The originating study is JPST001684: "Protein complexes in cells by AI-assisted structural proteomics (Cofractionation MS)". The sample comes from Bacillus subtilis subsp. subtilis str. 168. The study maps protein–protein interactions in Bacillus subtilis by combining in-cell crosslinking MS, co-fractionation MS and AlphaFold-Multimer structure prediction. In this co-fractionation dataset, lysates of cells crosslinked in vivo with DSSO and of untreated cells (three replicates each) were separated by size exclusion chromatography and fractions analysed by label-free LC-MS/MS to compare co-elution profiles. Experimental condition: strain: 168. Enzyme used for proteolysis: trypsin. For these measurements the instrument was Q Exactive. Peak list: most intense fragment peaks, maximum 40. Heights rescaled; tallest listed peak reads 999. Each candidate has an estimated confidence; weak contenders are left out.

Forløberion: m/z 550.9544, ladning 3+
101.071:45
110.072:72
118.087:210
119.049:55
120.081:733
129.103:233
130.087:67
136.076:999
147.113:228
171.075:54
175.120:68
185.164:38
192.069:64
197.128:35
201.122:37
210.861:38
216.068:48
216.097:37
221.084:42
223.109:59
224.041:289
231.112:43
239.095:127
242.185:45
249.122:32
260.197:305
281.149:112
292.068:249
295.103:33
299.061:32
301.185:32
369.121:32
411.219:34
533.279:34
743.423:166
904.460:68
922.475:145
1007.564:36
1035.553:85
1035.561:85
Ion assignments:
  118.087 y1 +V
  281.149 y2 +Y
  242.185 b2 +KI
  411.219 b7²⁺
  922.475 b8 +T
  1035.561 b9 +L
  904.460 b8-H2O
  1007.564 a9
  216.097 internal NT
  231.112 internal FT-H2O
  249.122 internal FT
  101.071 immonium Q
  110.072 immonium H
  120.081 immonium F
  136.076 immonium Y
Plausible peptides:
1. KIHEQANTLFTSYV - very likely
Calculated mass: 1649.8413 Da
Precursor error: +0.0 ppm
Cleavages seen: 6 of 13
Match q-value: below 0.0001
From protein: ComE operon protein 2 (comEB, P32393)
Location: 176-189
Species: Bacillus subtilis
Neutral mass: 1649.841 Da
Order taken from the database: K1-I2, H3-N7, F10-S12